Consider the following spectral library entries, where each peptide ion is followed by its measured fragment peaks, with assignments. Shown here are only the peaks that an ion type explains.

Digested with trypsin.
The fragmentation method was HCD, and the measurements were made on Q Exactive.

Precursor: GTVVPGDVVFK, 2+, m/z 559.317
120.0807 49 imm. F
129.1022 59 y1-18
130.0860 14 y1-17
141.0652 9 b2-18
147.1125 36 y1
159.0761 11 b2
240.1337 100 b3-18
258.1442 34 b3
270.1079 29 PGD internal
294.1811 12 y2
314.1700 8 DVV internal
369.1761 35 VPGD internal
381.2125 24 y7^2
393.2485 11 y3
468.2443 29 PGDVV internal
492.3166 9 y4
646.3541 29 y6-18
664.3636 8 y6
761.4171 95 y7
860.4789 12 y8
Est. probability: 99%

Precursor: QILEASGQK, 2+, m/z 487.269
101.0711 28 a1
102.0552 31 imm. E
129.1023 100 y1-18
130.0862 42 y1-17
147.1125 82 y1
214.1546 64 a2
224.1387 30 b2-18
225.1221 7 b2-17
258.1447 16 y2-17
275.1708 15 y2
332.1913 23 y3
337.2231 8 b3-18
419.2252 33 y4
478.2635 37 p-18^2
490.2606 73 y5
601.2925 20 y6-18
619.3018 62 y6
732.3879 94 y7
Est. probability: 99%

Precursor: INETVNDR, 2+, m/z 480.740
102.0550 16 imm. E
112.0873 11 imm. R-17
158.0919 17 y1-17
173.1276 6 TV-28 internal
175.1189 100 y1
183.1126 33 TV-18 internal
200.1382 13 a2
201.1228 6 TV internal
211.1070 21 b2-17
216.0962 6 NE-28 internal
226.0822 5 NE-18 internal
228.1336 34 b2
244.0922 19 NE internal
273.1204 5 y2-17
290.1452 16 y2
387.1602 15 y3-17
404.1878 43 y3
471.7342 6 p-18^2
503.2553 63 y4
604.3043 79 y5
715.3325 19 y6-18
733.3469 94 y6
829.3834 4 y7-18
830.3621 36 y7-17
847.3879 90 y7
Est. probability: 99%